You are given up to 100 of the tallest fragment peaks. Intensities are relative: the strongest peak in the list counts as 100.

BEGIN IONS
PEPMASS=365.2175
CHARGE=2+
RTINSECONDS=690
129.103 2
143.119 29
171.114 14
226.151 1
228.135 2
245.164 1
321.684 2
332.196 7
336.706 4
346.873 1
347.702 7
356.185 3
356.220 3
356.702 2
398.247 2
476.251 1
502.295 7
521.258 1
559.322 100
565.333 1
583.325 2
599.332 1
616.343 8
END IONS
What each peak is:
mz,ion
332.20,y3 +GQK
559.32,y5 +LN
336.71,y6^2 +I
171.11,b2 +GI
398.25,b4 +LN
583.33,b6 +GQ
129.10,y1-H2O
143.12,a2
356.22,precursor-H2O^2
356.70,precursor-NH3^2
228.14,internal LN
Putative peptide: GILNGQK
Probability correct: 50%
Other candidates: LGNINAK 5%; something unlisted 45%
Observed mass: 728.420 Da

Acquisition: The biological source of the sample is Homo sapiens. Experimental condition: strain: SiHa (cervical carcinoma); material: cells; treatment: RB-8 peptide (LIIPATSTKFL); dose: 490.625 µg/mL; time: 24 h; medium: DMEM with 10% fetal bovine serum; method: nanoLC-Q-TOF shotgun proteomics. The peptides result from digestion with trypsin.